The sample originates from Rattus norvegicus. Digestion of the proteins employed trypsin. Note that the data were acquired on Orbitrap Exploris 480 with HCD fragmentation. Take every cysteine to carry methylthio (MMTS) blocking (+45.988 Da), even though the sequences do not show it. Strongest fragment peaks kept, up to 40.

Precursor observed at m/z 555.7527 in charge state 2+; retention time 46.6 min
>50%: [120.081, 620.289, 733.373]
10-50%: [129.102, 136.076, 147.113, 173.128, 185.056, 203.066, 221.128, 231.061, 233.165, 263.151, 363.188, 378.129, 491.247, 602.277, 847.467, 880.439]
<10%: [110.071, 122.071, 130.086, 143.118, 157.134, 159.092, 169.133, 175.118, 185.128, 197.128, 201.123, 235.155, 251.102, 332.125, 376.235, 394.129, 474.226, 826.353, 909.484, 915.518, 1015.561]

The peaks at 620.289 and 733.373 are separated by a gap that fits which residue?
Gap 113.084: leucine or isoleucine (L/I), residue mass 113.084.

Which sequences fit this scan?
DDFLEQSEK (0.99)

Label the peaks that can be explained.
{"120.081": "immonium F", "129.102": "y1-H2O", "130.086": "y1-NH3", "147.113": "y1", "203.066": "a2", "231.061": "b2", "363.188": "y3", "378.129": "b3", "491.247": "y4", "602.277": "y5-H2O", "620.289": "y5", "733.373": "y6", "880.439": "y7"}

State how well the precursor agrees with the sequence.
The deviation from the calculated m/z of 555.7511 is +2.8 ppm.

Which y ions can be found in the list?
y1, y3, y4, y5, y6 and y7.

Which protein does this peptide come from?
Serpin family F member 2 (Serpinf2, A0A8I6AQI7), residues 246 to 254.

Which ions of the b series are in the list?
b2 and b3.